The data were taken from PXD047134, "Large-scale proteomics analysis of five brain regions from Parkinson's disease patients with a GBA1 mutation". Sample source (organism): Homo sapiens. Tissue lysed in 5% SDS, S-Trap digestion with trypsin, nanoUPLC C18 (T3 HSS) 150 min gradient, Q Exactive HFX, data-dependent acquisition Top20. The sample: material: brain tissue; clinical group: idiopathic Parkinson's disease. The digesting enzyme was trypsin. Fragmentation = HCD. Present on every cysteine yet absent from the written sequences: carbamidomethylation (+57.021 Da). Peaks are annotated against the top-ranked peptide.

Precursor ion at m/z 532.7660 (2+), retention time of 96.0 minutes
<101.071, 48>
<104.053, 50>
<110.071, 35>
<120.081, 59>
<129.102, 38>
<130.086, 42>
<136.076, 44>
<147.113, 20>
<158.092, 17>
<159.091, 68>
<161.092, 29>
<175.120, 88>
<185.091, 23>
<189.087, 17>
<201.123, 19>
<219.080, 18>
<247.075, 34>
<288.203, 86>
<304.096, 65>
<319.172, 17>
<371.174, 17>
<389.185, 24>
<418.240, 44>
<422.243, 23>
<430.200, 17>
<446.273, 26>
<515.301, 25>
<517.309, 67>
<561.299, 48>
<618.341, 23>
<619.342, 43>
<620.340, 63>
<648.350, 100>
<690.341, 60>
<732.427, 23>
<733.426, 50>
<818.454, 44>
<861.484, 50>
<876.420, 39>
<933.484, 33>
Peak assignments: immonium M 104.053; y1-NH3 158.092; y1 175.120; a2 219.080; b2 247.075; b3 304.096; y3 319.172; y4 418.240; y5 517.309; y6 648.350; y8 818.454; y9 933.484
Possible identities:
* MDGLMVVSGR (confidence 0.99)
Elemental formula: C43H77N13O14S2
Calculated monoisotopic mass: 1063.5154 Da
Error: +1.9 ppm
Bond coverage: 8 of 9
Neutral mass: 1063.517 Da
Order taken from the database: S8-G9